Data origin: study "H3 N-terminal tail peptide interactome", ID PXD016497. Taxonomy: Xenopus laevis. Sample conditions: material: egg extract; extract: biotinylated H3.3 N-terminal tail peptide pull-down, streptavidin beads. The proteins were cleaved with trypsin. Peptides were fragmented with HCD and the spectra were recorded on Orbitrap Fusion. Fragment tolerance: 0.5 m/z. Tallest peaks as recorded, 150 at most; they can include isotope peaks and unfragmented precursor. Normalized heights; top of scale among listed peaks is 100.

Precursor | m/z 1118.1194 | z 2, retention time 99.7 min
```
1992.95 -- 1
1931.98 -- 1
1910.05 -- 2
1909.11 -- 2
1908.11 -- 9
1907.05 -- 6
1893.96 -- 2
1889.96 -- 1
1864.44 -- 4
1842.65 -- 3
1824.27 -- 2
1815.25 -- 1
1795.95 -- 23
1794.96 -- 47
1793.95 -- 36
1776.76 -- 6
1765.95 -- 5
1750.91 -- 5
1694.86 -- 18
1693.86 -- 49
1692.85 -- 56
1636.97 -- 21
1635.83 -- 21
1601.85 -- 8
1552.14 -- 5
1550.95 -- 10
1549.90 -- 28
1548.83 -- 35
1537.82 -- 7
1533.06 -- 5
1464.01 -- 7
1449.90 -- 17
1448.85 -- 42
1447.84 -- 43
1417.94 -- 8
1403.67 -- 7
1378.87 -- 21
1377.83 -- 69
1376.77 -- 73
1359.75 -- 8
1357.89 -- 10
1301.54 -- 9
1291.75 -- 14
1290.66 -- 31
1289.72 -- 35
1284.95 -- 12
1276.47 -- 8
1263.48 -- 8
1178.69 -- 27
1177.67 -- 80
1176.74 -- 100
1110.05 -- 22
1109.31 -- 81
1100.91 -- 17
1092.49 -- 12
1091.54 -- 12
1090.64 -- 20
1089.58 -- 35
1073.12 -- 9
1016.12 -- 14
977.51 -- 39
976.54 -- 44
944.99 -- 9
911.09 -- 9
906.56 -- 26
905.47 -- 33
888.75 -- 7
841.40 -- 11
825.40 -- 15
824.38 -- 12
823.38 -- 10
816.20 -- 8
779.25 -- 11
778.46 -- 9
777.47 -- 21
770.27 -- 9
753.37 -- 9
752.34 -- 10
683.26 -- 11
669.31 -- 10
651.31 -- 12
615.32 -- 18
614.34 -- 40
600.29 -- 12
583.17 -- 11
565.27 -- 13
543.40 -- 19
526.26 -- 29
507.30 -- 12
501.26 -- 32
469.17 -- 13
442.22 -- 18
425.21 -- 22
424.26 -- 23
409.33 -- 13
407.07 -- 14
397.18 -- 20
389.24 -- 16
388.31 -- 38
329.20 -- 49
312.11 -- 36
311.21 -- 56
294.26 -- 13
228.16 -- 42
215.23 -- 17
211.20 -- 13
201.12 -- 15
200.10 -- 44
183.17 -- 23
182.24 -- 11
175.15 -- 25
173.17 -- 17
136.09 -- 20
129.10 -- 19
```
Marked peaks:
175.15 y1
388.31 y3
501.26 y4
614.34 y5
777.47 y6
905.47 y7
976.54 y8
1089.58 y9
1176.74 y10
1289.72 y11
1376.77 y12
1447.84 y13
1548.83 y14
1635.83 y15
1692.85 y16
1793.95 y17
1907.05 y18
228.16 b2
329.20 b3
442.22 b4
543.40 b5
600.29 b6
1359.75 y12-NH3
1889.96 y18-NH3
211.20 b2-NH3
311.21 b3-H2O
424.26 b4-H2O
526.26 b5-NH3
669.31 b7-H2O
841.40 b9-H2O
200.10 a2
1109.31 precursor-H2O 2+
136.09 Imm-Y
615.32 y5 13C
778.46 y6 13C
1090.64 y9 13C
1177.67 y10 13C
1290.66 y11 13C
1377.83 y12 13C
1448.85 y13 13C
1549.90 y14 13C
1636.97 y15 13C
1693.86 y16 13C
1794.96 y17 13C
1908.11 y18 13C
Possible identities:
#1 QVTITGSTASISLAQYLINVR, 99%
Chemical formula: C98H167N27O32 | Calculated monoisotopic mass: 2234.2270 Da | Mass error: -1.3 ppm | Share of listed intensity explained: 65% | Bonds covered: 18 of 20 | Residues the ladder does not order: Q1-V2, N19-V20